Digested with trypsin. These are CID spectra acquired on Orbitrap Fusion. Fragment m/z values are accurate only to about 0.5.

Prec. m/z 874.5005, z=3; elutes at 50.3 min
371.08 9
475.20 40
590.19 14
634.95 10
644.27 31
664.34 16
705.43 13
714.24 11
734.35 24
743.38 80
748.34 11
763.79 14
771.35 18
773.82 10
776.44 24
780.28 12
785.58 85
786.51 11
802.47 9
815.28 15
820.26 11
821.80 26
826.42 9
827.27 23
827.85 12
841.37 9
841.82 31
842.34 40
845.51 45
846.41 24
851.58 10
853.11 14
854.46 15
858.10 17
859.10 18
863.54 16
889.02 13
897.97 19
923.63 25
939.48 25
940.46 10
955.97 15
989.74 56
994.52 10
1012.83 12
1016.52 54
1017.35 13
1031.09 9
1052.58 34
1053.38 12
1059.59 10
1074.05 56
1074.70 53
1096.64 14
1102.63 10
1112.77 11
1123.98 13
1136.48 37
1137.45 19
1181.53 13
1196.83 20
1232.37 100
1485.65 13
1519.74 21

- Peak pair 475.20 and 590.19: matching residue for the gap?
  A residue mass of 115.03, that of aspartate (D), matches the observed gap of 114.99.

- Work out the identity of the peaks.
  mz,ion
475.20,y2
590.19,y3
705.43,y4
776.44,y5
939.48,y6
1052.58,y7
1181.53,y8
1519.74,y11
989.74,y13 2+
1096.64,y15 2+
644.27,b4
1102.63,b6
664.34,b8 2+
785.58,b10 2+
842.34,b11 2+
923.63,b12 2+
1016.52,b14 2+
1074.05,b15 2+
940.46,y6 isotope

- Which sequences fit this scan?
  (tmt)-AEVDTK(tmt)PQLEIYADDVK(tmt) (0.99)

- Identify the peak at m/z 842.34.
  Ion: b11 2+. m/z: 842.34. Corresponds to the first 11 residues (AEVDTKPQLEI), charge 2+.

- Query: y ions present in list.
  y2, y3, y4, y5, y6, y7, y8, y11, y13 and y15.

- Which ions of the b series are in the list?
  b4, b6, b8, b10, b11, b12, b14 and b15.

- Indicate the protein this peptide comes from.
  Iron-sulfur cluster assembly protein SufD (sufD, P77689), residues 341 to 357.